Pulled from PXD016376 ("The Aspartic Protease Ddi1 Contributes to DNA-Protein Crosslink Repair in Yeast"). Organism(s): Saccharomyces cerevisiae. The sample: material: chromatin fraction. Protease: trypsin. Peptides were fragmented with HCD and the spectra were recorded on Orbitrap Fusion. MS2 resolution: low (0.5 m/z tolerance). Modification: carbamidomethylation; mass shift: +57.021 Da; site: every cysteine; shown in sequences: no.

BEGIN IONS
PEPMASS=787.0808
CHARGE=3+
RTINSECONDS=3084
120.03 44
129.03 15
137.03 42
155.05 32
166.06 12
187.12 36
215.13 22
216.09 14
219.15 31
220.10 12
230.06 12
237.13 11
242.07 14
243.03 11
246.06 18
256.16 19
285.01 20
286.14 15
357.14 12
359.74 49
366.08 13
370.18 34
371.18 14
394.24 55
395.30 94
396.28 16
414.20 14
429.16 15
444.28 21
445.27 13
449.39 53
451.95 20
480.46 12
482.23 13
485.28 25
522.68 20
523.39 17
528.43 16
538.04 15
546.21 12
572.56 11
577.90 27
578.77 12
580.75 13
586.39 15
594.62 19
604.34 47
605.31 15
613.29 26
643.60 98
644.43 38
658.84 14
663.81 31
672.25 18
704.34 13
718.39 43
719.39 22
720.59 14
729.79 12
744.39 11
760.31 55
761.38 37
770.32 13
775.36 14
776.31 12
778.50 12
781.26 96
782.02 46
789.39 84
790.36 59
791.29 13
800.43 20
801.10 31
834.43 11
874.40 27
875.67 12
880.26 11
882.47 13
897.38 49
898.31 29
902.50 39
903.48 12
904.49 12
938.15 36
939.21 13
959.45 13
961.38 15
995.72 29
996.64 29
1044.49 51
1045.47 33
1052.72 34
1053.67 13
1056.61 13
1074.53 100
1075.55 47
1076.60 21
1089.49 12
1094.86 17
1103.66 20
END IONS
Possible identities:
1. R[Label:13C(6)15N(4)]NIPINAIGDLQFHFQDNTK[Label:13C(6)15N(2)] (confidence 99%)
Mods: a heavy SILAC label on R1 and a heavy SILAC label on K20; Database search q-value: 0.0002
Interpreted peaks: 120.03 = Imm-F | 137.03 = y1-H2O | 155.05 = y1 | 256.16 = y2 | 359.74 = b6++ | 370.18 = y3 | 394.24 = b3 | 395.30 = b7++ | 449.39 = y7++ | 451.95 = b8++ | 480.46 = b9++ | 485.28 = y4 | 538.04 = b10++ | 604.34 = b5 | 605.31 = b5 isotope | 613.29 = y5 | 643.60 = y10++ | 658.84 = b12++ | 718.39 = b6 | 719.39 = b6 isotope | 760.31 = y6 | 781.26 = precursor-H2O+++ | 789.39 = b7 | 800.43 = b14++ | 897.38 = y7 | 898.31 = y7 isotope | 902.50 = b8 | 903.48 = b8 isotope | 938.15 = b16++ | 959.45 = b9 | 995.72 = b17++ | 1044.49 = y8 | 1045.47 = y8 isotope | 1052.72 = b18++ | 1074.53 = b10 | 1075.55 = b10 isotope